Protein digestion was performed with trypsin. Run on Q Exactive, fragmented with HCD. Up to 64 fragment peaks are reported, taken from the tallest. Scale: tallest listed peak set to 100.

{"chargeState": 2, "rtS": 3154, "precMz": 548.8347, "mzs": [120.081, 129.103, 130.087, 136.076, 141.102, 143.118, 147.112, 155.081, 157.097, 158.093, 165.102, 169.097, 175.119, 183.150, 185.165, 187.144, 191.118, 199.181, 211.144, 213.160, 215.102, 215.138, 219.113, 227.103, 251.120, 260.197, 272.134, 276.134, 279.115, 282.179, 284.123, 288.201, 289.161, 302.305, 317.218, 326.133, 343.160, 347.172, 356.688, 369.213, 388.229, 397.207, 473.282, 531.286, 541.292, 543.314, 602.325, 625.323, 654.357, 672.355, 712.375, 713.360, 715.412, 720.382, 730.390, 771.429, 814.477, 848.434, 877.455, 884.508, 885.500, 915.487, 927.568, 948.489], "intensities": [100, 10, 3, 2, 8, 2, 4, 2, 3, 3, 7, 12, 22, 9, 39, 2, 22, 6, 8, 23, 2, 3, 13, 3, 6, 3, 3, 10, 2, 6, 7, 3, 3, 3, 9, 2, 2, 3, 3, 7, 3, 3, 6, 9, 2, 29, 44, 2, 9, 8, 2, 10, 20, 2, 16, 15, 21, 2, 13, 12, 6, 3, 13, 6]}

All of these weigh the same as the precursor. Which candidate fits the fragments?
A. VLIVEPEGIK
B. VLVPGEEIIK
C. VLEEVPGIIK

Option: A; peptide: VLIVEPEGIK.

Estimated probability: 99%
Explained peaks:
147.112 → y1 +K
260.197 → y2 +I
317.218 → y3 +G
543.314 → y5 +PE
672.355 → y6 +E
771.429 → y7 +V
884.508 → y8 +I
213.160 → b2 +VL
129.103 → y1-H2O
130.087 → y1-NH3
185.165 → a2
284.123 → internal PEG
397.207 → internal PEGI